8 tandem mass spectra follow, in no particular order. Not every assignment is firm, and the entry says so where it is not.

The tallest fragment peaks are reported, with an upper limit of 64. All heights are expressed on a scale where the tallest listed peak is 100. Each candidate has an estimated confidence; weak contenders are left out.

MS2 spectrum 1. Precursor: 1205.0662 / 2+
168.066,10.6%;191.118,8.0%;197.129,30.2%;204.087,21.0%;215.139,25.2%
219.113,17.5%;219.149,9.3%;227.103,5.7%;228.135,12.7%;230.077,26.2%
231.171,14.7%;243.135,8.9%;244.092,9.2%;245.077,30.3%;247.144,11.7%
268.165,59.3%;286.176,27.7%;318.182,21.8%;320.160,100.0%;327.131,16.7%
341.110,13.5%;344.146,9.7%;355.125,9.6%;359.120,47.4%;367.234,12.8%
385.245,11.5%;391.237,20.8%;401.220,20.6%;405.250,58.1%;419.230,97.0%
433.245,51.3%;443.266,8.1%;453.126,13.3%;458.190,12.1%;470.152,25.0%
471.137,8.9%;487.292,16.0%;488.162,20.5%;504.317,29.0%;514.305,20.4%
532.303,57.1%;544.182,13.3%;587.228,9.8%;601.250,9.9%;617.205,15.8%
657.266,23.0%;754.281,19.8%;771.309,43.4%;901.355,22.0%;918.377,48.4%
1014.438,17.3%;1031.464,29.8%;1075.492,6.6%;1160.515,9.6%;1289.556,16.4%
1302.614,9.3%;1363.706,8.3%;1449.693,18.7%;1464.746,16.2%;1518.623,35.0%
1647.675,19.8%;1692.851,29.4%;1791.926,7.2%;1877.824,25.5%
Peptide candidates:
1. ITAFVPNDGC(cam)LNFIEENDEVL, 0.90
Precursor mass error: -1.1 ppm; Bond coverage: 8 of 20; Order taken from the database: I1-T2, P6-C10, L11-N12, I14-E19, V20-L21
Labelled peaks:
168.066,10.6% (n/a);191.118,8.0% (n/a);197.129,30.2% (b2-H2O);204.087,21.0% (n/a);215.139,25.2% (b2)
219.113,17.5% (n/a);219.149,9.3% (n/a);227.103,5.7% (n/a);228.135,12.7% (n/a);230.077,26.2% (n/a)
231.171,14.7% (y2);243.135,8.9% (n/a);244.092,9.2% (n/a);245.077,30.3% (n/a);247.144,11.7% (n/a)
268.165,59.3% (b3-H2O);286.176,27.7% (b3);318.182,21.8% (int. AFV);320.160,100.0% (int. TAF);327.131,16.7% (int. PND)
341.110,13.5% (int. END-H2O);344.146,9.7% (int. DEV);355.125,9.6% (n/a);359.120,47.4% (int. END);367.234,12.8% (n/a)
385.245,11.5% (n/a);391.237,20.8% (n/a);401.220,20.6% (n/a);405.250,58.1% (a4);419.230,97.0% (int. TAFV)
433.245,51.3% (b4);443.266,8.1% (n/a);453.126,13.3% (n/a);458.190,12.1% (int. NDEV);470.152,25.0% (n/a)
471.137,8.9% (n/a);487.292,16.0% (n/a);488.162,20.5% (int. EEND);504.317,29.0% (n/a);514.305,20.4% (b5-H2O)
532.303,57.1% (n/a);544.182,13.3% (int. PNDGC(cam));587.228,9.8% (n/a);601.250,9.9% (n/a);617.205,15.8% (n/a)
657.266,23.0% (int. PNDGC(cam)L);754.281,19.8% (n/a);771.309,43.4% (n/a);901.355,22.0% (n/a);918.377,48.4% (n/a)
1014.438,17.3% (n/a);1031.464,29.8% (n/a);1075.492,6.6% (b10);1160.515,9.6% (n/a);1289.556,16.4% (n/a)
1302.614,9.3% (b12);1363.706,8.3% (n/a);1449.693,18.7% (b13);1464.746,16.2% (n/a);1518.623,35.0% (n/a)
1647.675,19.8% (n/a);1692.851,29.4% (n/a);1791.926,7.2% (n/a);1877.824,25.5% (y16)

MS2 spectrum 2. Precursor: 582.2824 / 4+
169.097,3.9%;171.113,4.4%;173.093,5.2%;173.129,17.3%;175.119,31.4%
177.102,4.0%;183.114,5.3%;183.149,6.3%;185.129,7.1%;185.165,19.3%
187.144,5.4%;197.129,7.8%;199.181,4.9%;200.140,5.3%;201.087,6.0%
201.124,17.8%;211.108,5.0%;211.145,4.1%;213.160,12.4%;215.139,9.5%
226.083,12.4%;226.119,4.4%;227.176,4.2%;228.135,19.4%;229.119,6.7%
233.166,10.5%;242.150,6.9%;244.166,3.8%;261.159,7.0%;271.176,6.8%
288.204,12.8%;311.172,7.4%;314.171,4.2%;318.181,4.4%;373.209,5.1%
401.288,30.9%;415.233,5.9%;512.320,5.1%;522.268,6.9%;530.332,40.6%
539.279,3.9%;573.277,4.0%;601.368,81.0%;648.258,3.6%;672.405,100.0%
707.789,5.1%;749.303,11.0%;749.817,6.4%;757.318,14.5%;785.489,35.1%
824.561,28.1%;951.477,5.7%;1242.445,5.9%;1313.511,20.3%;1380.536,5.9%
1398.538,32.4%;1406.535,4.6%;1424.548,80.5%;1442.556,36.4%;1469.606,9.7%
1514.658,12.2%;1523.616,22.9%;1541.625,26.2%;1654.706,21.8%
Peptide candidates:
1. VQDDEVGDGTTSVTVLAAELLR + a calcium ion in place of two protons (+37.947 Da) (site open), 0.40
Labelled peaks:
169.097,3.9% (n/a);171.113,4.4% (n/a);173.093,5.2% (int. AE-CO);173.129,17.3% (int. VT-CO);175.119,31.4% (y1)
177.102,4.0% (n/a);183.114,5.3% (int. VT-H2O);183.149,6.3% (n/a);185.129,7.1% (int. LA);185.165,19.3% (int. VL-CO)
187.144,5.4% (n/a);197.129,7.8% (n/a);199.181,4.9% (int. LL-CO);200.140,5.3% (a2);201.087,6.0% (int. AE)
201.124,17.8% (int. VT);211.108,5.0% (b2-NH3);211.145,4.1% (n/a);213.160,12.4% (int. VL);215.139,9.5% (n/a)
226.083,12.4% (n/a);226.119,4.4% (n/a);227.176,4.2% (int. LL);228.135,19.4% (b2);229.119,6.7% (int. EV)
233.166,10.5% (n/a);242.150,6.9% (n/a);244.166,3.8% (n/a);261.159,7.0% (n/a);271.176,6.8% (y2-NH3)
288.204,12.8% (y2);311.172,7.4% (n/a);314.171,4.2% (int. AEL);318.181,4.4% (n/a);373.209,5.1% (n/a)
401.288,30.9% (y3);415.233,5.9% (n/a);512.320,5.1% (y4-H2O);522.268,6.9% (n/a);530.332,40.6% (y4)
539.279,3.9% (n/a);573.277,4.0% (n/a);601.368,81.0% (y5);648.258,3.6% (n/a);672.405,100.0% (y6)
707.789,5.1% (n/a);749.303,11.0% (n/a);749.817,6.4% (n/a);757.318,14.5% (n/a);785.489,35.1% (y7)
824.561,28.1% (n/a);951.477,5.7% (n/a);1242.445,5.9% (b12);1313.511,20.3% (n/a);1380.536,5.9% (n/a)
1398.538,32.4% (n/a);1406.535,4.6% (n/a);1424.548,80.5% (b14-H2O);1442.556,36.4% (b14);1469.606,9.7% (n/a)
1514.658,12.2% (n/a);1523.616,22.9% (b15-H2O);1541.625,26.2% (b15);1654.706,21.8% (b16)

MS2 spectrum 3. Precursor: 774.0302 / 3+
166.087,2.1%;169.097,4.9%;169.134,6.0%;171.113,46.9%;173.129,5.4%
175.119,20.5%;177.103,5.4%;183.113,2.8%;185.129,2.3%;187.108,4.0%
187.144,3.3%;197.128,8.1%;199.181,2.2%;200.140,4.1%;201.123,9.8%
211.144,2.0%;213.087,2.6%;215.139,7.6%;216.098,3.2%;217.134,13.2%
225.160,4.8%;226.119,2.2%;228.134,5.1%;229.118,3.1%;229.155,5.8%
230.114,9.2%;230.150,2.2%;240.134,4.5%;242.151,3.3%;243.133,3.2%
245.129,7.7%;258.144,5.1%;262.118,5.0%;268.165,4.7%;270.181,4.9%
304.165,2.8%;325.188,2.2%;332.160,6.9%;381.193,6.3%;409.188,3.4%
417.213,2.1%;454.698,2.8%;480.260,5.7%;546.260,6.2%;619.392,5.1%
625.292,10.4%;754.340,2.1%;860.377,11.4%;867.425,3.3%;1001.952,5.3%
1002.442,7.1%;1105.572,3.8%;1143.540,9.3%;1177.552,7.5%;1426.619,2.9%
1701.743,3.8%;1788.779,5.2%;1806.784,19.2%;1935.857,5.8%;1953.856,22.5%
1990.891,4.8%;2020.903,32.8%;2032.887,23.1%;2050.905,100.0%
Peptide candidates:
1. VAVPFSPAVGVDFELESFSER with a calcium ion in place of two protons (+37.947 Da) (unlocalised), 0.90
Labelled peaks:
166.087,2.1% (n/a);169.097,4.9% (int. PA);169.134,6.0% (int. VP-CO);171.113,46.9% (b2);173.129,5.4% (n/a)
175.119,20.5% (y1);177.103,5.4% (n/a);183.113,2.8% (n/a);185.129,2.3% (n/a);187.108,4.0% (n/a)
187.144,3.3% (n/a);197.128,8.1% (int. VP);199.181,2.2% (n/a);200.140,4.1% (n/a);201.123,9.8% (n/a)
211.144,2.0% (n/a);213.087,2.6% (n/a);215.139,7.6% (int. EL-CO);216.098,3.2% (n/a);217.134,13.2% (int. PF-CO)
225.160,4.8% (n/a);226.119,2.2% (n/a);228.134,5.1% (int. AVG);229.118,3.1% (n/a);229.155,5.8% (n/a)
230.114,9.2% (n/a);230.150,2.2% (n/a);240.134,4.5% (n/a);242.151,3.3% (n/a);243.133,3.2% (int. EL)
245.129,7.7% (int. PF);258.144,5.1% (n/a);262.118,5.0% (n/a);268.165,4.7% (int. AVP);270.181,4.9% (b3)
304.165,2.8% (y2);325.188,2.2% (int. PAVG);332.160,6.9% (int. PFS);381.193,6.3% (n/a);409.188,3.4% (n/a)
417.213,2.1% (n/a);454.698,2.8% (n/a);480.260,5.7% (n/a);546.260,6.2% (n/a);619.392,5.1% (n/a)
625.292,10.4% (y5);754.340,2.1% (y6);860.377,11.4% (y15(2+));867.425,3.3% (y7);1001.952,5.3% (n/a)
1002.442,7.1% (n/a);1105.572,3.8% (n/a);1143.540,9.3% (y9);1177.552,7.5% (b12);1426.619,2.9% (n/a)
1701.743,3.8% (y15-H2O);1788.779,5.2% (y16-H2O);1806.784,19.2% (y16);1935.857,5.8% (y17-H2O);1953.856,22.5% (y17)
1990.891,4.8% (n/a);2020.903,32.8% (n/a);2032.887,23.1% (y18-H2O);2050.905,100.0% (y18)

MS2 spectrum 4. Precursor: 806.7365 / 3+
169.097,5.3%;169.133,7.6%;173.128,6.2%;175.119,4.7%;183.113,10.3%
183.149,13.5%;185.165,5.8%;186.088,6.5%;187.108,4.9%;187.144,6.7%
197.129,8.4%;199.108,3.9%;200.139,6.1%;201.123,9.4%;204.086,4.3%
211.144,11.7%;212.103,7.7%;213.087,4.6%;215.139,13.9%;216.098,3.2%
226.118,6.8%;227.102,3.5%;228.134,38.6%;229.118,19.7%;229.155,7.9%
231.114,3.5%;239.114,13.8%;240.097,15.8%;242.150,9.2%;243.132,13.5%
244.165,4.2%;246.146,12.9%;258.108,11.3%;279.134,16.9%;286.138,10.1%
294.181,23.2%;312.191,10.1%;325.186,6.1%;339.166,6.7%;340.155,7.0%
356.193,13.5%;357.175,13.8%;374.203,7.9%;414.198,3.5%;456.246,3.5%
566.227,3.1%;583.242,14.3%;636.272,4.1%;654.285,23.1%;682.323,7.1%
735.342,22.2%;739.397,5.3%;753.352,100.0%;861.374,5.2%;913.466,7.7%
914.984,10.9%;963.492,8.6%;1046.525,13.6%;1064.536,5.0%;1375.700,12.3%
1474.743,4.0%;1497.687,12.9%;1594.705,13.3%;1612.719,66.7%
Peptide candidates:
1. THTQDAVPLTLGQEFSGYVQQV, 0.90
Precursor mass error: +0.6 ppm; Bond coverage: 8 of 21; Order taken from the database: T1-H2, T3-D5, P8-L9, L11-V19, Q21-V22
Labelled peaks:
169.097,5.3% (n/a);169.133,7.6% (n/a);173.128,6.2% (n/a);175.119,4.7% (n/a);183.113,10.3% (n/a)
183.149,13.5% (n/a);185.165,5.8% (n/a);186.088,6.5% (n/a);187.108,4.9% (n/a);187.144,6.7% (n/a)
197.129,8.4% (n/a);199.108,3.9% (n/a);200.139,6.1% (n/a);201.123,9.4% (n/a);204.086,4.3% (n/a)
211.144,11.7% (n/a);212.103,7.7% (n/a);213.087,4.6% (n/a);215.139,13.9% (n/a);216.098,3.2% (n/a)
226.118,6.8% (n/a);227.102,3.5% (n/a);228.134,38.6% (y2-H2O);229.118,19.7% (y2-NH3);229.155,7.9% (n/a)
231.114,3.5% (n/a);239.114,13.8% (b2);240.097,15.8% (n/a);242.150,9.2% (n/a);243.132,13.5% (n/a)
244.165,4.2% (n/a);246.146,12.9% (y2);258.108,11.3% (n/a);279.134,16.9% (n/a);286.138,10.1% (int. DAV)
294.181,23.2% (int. PLT-H2O);312.191,10.1% (int. PLT);325.186,6.1% (n/a);339.166,6.7% (n/a);340.155,7.0% (n/a)
356.193,13.5% (y3-H2O);357.175,13.8% (y3-NH3);374.203,7.9% (y3);414.198,3.5% (int. QDAV);456.246,3.5% (y4-NH3)
566.227,3.1% (b5-NH3);583.242,14.3% (b5);636.272,4.1% (b6-H2O);654.285,23.1% (b6);682.323,7.1% (n/a)
735.342,22.2% (b7-H2O);739.397,5.3% (n/a);753.352,100.0% (b7);861.374,5.2% (n/a);913.466,7.7% (n/a)
914.984,10.9% (n/a);963.492,8.6% (b9);1046.525,13.6% (b10-H2O);1064.536,5.0% (b10);1375.700,12.3% (n/a)
1474.743,4.0% (n/a);1497.687,12.9% (n/a);1594.705,13.3% (n/a);1612.719,66.7% (n/a)

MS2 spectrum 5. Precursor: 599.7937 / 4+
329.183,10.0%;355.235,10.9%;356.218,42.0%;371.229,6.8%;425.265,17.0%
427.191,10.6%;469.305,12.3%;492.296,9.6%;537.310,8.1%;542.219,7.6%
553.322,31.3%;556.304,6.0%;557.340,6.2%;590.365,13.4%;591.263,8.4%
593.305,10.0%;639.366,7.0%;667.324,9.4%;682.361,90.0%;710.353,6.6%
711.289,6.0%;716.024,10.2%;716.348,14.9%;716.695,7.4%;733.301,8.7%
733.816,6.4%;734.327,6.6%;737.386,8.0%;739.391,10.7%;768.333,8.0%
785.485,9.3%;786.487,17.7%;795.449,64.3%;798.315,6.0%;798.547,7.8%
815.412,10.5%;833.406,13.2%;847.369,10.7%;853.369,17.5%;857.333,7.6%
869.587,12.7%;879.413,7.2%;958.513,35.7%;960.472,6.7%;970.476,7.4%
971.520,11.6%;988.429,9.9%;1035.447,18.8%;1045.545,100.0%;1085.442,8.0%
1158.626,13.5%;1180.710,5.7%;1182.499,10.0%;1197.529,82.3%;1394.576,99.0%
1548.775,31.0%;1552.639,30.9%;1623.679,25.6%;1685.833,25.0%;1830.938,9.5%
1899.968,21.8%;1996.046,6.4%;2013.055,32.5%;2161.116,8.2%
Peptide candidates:
1. SYWEDNKN(deam)SLISYLEQIHR, 0.80
2. SYWEDN(deam)KNSLISYLEQIHR, 0.10
Labelled peaks (best match):
329.183,10.0% (n/a);355.235,10.9% (n/a);356.218,42.0% (n/a);371.229,6.8% (n/a);425.265,17.0% (y3)
427.191,10.6% (n/a);469.305,12.3% (n/a);492.296,9.6% (n/a);537.310,8.1% (n/a);542.219,7.6% (n/a)
553.322,31.3% (y4);556.304,6.0% (n/a);557.340,6.2% (n/a);590.365,13.4% (n/a);591.263,8.4% (n/a)
593.305,10.0% (n/a);639.366,7.0% (n/a);667.324,9.4% (n/a);682.361,90.0% (y5);710.353,6.6% (n/a)
711.289,6.0% (n/a);716.024,10.2% (y17(3+));716.348,14.9% (n/a);716.695,7.4% (n/a);733.301,8.7% (n/a)
733.816,6.4% (n/a);734.327,6.6% (n/a);737.386,8.0% (y12(2+));739.391,10.7% (n/a);768.333,8.0% (n/a)
785.485,9.3% (n/a);786.487,17.7% (n/a);795.449,64.3% (y6);798.315,6.0% (n/a);798.547,7.8% (n/a)
815.412,10.5% (n/a);833.406,13.2% (n/a);847.369,10.7% (n/a);853.369,17.5% (n/a);857.333,7.6% (n/a)
869.587,12.7% (n/a);879.413,7.2% (n/a);958.513,35.7% (y7);960.472,6.7% (n/a);970.476,7.4% (n/a)
971.520,11.6% (n/a);988.429,9.9% (n/a);1035.447,18.8% (n/a);1045.545,100.0% (y8);1085.442,8.0% (n/a)
1158.626,13.5% (y9);1180.710,5.7% (n/a);1182.499,10.0% (n/a);1197.529,82.3% (n/a);1394.576,99.0% (n/a)
1548.775,31.0% (n/a);1552.639,30.9% (n/a);1623.679,25.6% (n/a);1685.833,25.0% (n/a);1830.938,9.5% (y15)
1899.968,21.8% (n/a);1996.046,6.4% (n/a);2013.055,32.5% (n/a);2161.116,8.2% (n/a)

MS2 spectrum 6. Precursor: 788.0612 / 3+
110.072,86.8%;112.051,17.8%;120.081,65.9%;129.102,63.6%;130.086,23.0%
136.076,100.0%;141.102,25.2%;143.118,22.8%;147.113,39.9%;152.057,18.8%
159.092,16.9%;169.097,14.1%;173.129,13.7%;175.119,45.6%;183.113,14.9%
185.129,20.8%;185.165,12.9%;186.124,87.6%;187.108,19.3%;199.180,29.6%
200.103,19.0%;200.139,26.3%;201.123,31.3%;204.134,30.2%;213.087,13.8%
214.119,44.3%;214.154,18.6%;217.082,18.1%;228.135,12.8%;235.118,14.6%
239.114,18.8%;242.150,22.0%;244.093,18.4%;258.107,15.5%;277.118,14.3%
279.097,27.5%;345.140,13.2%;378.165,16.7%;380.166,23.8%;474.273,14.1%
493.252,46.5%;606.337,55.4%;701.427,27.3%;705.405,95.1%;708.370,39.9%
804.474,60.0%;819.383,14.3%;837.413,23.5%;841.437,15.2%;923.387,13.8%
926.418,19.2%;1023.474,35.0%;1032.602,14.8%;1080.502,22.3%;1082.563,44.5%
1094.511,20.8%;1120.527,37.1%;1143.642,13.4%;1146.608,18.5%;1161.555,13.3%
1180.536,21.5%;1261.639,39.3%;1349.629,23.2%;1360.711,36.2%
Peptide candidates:
1. (cam)-GAHGIIVVYDVTDQESFNNVK, 0.45
2. GAH(cam)GIIVVYDVTDQESFNNVK, 0.30
Labelled peaks (best match):
110.072,86.8% (immonium H);112.051,17.8% (n/a);120.081,65.9% (immonium F);129.102,63.6% (y1-H2O);130.086,23.0% (y1-NH3)
136.076,100.0% (immonium Y);141.102,25.2% (n/a);143.118,22.8% (n/a);147.113,39.9% (y1);152.057,18.8% (n/a)
159.092,16.9% (n/a);169.097,14.1% (n/a);173.129,13.7% (n/a);175.119,45.6% (n/a);183.113,14.9% (n/a)
185.129,20.8% (n/a);185.165,12.9% (n/a);186.124,87.6% (n/a);187.108,19.3% (n/a);199.180,29.6% (n/a)
200.103,19.0% (n/a);200.139,26.3% (n/a);201.123,31.3% (n/a);204.134,30.2% (n/a);213.087,13.8% (n/a)
214.119,44.3% (n/a);214.154,18.6% (n/a);217.082,18.1% (n/a);228.135,12.8% (n/a);235.118,14.6% (n/a)
239.114,18.8% (n/a);242.150,22.0% (n/a);244.093,18.4% (n/a);258.107,15.5% (n/a);277.118,14.3% (n/a)
279.097,27.5% (n/a);345.140,13.2% (int. TDQ);378.165,16.7% (int. VYD);380.166,23.8% (b4);474.273,14.1% (y4)
493.252,46.5% (b5);606.337,55.4% (b6);701.427,27.3% (n/a);705.405,95.1% (b7);708.370,39.9% (y6)
804.474,60.0% (b8);819.383,14.3% (n/a);837.413,23.5% (y7);841.437,15.2% (n/a);923.387,13.8% (n/a)
926.418,19.2% (n/a);1023.474,35.0% (n/a);1032.602,14.8% (n/a);1080.502,22.3% (y9);1082.563,44.5% (b10)
1094.511,20.8% (n/a);1120.527,37.1% (n/a);1143.642,13.4% (n/a);1146.608,18.5% (n/a);1161.555,13.3% (n/a)
1180.536,21.5% (n/a);1261.639,39.3% (n/a);1349.629,23.2% (n/a);1360.711,36.2% (n/a)

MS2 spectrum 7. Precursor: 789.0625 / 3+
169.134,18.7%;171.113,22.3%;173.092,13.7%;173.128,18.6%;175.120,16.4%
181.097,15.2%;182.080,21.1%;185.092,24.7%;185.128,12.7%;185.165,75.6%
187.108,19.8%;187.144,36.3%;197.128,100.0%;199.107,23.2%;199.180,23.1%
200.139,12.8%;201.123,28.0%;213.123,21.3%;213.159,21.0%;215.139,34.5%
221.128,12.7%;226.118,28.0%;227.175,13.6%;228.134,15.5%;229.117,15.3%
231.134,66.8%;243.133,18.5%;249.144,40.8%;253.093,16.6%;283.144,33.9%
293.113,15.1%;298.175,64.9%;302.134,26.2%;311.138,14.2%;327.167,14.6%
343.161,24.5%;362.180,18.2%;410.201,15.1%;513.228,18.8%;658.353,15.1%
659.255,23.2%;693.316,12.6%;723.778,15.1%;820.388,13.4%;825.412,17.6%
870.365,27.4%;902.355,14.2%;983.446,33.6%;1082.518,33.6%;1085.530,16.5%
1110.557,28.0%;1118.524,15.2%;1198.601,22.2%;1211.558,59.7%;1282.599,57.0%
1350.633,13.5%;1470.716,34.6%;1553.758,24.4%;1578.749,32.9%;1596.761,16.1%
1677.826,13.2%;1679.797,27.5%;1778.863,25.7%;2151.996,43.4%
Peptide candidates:
1. LEVNM(cam)QAMKAQFERDLQTR, 0.20
2. LEVNMQAM(cam)KAQFERDLQTR, 0.10
Labelled peaks (best match):
169.134,18.7% (n/a);171.113,22.3% (n/a);173.092,13.7% (n/a);173.128,18.6% (n/a);175.120,16.4% (y1)
181.097,15.2% (n/a);182.080,21.1% (n/a);185.092,24.7% (n/a);185.128,12.7% (n/a);185.165,75.6% (n/a)
187.108,19.8% (n/a);187.144,36.3% (n/a);197.128,100.0% (n/a);199.107,23.2% (n/a);199.180,23.1% (n/a)
200.139,12.8% (n/a);201.123,28.0% (n/a);213.123,21.3% (n/a);213.159,21.0% (n/a);215.139,34.5% (a2)
221.128,12.7% (n/a);226.118,28.0% (n/a);227.175,13.6% (n/a);228.134,15.5% (n/a);229.117,15.3% (n/a)
231.134,66.8% (n/a);243.133,18.5% (b2);249.144,40.8% (n/a);253.093,16.6% (n/a);283.144,33.9% (n/a)
293.113,15.1% (n/a);298.175,64.9% (n/a);302.134,26.2% (n/a);311.138,14.2% (n/a);327.167,14.6% (n/a)
343.161,24.5% (n/a);362.180,18.2% (n/a);410.201,15.1% (n/a);513.228,18.8% (n/a);658.353,15.1% (n/a)
659.255,23.2% (n/a);693.316,12.6% (n/a);723.778,15.1% (n/a);820.388,13.4% (n/a);825.412,17.6% (n/a)
870.365,27.4% (n/a);902.355,14.2% (n/a);983.446,33.6% (n/a);1082.518,33.6% (n/a);1085.530,16.5% (b9-NH3)
1110.557,28.0% (n/a);1118.524,15.2% (n/a);1198.601,22.2% (n/a);1211.558,59.7% (n/a);1282.599,57.0% (n/a)
1350.633,13.5% (n/a);1470.716,34.6% (n/a);1553.758,24.4% (n/a);1578.749,32.9% (n/a);1596.761,16.1% (n/a)
1677.826,13.2% (n/a);1679.797,27.5% (n/a);1778.863,25.7% (n/a);2151.996,43.4% (n/a)

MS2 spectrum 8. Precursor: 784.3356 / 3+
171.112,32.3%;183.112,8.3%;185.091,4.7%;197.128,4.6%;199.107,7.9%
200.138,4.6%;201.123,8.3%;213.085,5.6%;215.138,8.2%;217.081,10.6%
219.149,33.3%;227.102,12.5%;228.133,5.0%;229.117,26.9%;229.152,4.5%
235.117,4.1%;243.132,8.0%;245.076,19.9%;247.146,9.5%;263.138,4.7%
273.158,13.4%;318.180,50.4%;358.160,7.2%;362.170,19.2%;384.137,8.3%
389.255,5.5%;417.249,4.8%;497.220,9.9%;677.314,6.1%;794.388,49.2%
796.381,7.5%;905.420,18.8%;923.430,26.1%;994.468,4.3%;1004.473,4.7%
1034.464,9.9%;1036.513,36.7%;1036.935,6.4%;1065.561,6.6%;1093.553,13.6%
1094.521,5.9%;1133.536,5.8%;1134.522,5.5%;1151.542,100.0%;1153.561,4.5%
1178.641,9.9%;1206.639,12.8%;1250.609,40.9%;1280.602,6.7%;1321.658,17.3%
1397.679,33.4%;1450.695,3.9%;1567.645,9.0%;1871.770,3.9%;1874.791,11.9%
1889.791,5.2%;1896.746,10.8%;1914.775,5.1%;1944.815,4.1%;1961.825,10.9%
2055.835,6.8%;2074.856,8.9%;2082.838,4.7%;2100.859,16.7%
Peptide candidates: not identified

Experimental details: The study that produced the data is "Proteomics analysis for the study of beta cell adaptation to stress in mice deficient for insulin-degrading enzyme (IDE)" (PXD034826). The analysed material came from Mus musculus. The study asks how deficiency of insulin-degrading enzyme (IDE) affects protein homeostasis and the unfolded protein response in pancreatic beta cells. Islets from three IDE knockout and three wild-type non-obese diabetic (NOD) mice were compared by label-free proteomics, each sample injected three times. Islets (~100 per mouse) lysed in RIPA, ethanol-precipitated, reduced/alkylated (TCEP/CAA), trypsin digested; nanoLC on 50 cm C18 column, 180 min gradient, Q Exactive Plus, top-10 data-dependent HCD, triplicate injections. The enzyme used for digestion was trypsin. The software merged each recognised isotope cluster into one peak at charge 1.